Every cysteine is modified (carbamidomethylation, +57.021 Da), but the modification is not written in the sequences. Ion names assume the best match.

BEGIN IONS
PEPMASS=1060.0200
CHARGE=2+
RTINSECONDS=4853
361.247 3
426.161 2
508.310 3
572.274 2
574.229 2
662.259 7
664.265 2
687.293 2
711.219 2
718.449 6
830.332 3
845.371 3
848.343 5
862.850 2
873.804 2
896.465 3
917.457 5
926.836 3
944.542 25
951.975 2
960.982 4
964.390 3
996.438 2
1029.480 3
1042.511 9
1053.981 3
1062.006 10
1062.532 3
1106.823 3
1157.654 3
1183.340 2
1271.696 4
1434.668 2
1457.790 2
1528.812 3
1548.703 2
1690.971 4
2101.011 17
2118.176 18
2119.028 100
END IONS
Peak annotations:
361.247 y3 +TIK
508.310 y4 +F
718.449 y6 +PL
944.542 y8 +PE
1157.654 y10 +VN
1271.696 y11 +N
1457.790 y12 +W
1528.812 y13 +A
662.259 b7
848.343 b8 +W
830.332 b8-H2O
2119.028 parent
Putative peptide: EASSSEAWNVNPEPLFTIK
Reliability: 0.90
Close rivals: nothing close
Molecular formula: C95H143N23O32
Precursor mass error: -0.7 ppm
Intensity explained: 59%
Backbone bonds with an ion: 8 of 18
Measured neutral mass: 2118.025 Da

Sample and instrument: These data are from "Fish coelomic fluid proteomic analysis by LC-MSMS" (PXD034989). The protease here was trypsin. Instrument for these spectra: timsTOF Pro.